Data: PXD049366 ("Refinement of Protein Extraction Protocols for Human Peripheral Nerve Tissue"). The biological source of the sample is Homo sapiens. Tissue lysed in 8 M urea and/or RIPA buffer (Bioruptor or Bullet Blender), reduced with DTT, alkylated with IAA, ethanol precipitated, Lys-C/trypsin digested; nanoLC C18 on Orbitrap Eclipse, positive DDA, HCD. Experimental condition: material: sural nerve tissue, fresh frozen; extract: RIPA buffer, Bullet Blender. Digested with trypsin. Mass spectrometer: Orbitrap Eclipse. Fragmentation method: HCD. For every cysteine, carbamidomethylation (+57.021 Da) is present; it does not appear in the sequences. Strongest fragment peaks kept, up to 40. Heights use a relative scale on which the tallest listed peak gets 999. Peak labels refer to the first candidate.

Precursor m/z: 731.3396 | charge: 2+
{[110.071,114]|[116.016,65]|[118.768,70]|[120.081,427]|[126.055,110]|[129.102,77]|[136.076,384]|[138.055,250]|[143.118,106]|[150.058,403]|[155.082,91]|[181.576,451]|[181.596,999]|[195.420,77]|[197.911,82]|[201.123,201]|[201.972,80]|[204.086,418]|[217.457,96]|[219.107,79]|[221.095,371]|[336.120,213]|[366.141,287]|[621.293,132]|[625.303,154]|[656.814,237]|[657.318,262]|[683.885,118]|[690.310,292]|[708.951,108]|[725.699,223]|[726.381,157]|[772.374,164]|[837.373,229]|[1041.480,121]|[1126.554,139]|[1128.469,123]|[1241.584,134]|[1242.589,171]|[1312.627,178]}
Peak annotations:
- y1+, 150.06
- y6+, 625.30
- y7+, 772.37
- y11+, 1126.55
- b2+, 221.10
- b3+, 336.12
- b7+, 690.31
- b8+, 837.37
- b10+, 1041.48
- b12+, 1241.58
- b13+, 1312.63
- F immonium, 120.08
- Y immonium, 136.08
- b12+ M+1, 1242.59
Proposed peptide: YGDPGSLFGFSLAM
Estimated probability: 99%
Other contenders: -
Modified residues: none; Calculated mass: 1460.6646 Da; Precursor mass error: +0.0 ppm; Backbone bonds with an ion: 7 of 13; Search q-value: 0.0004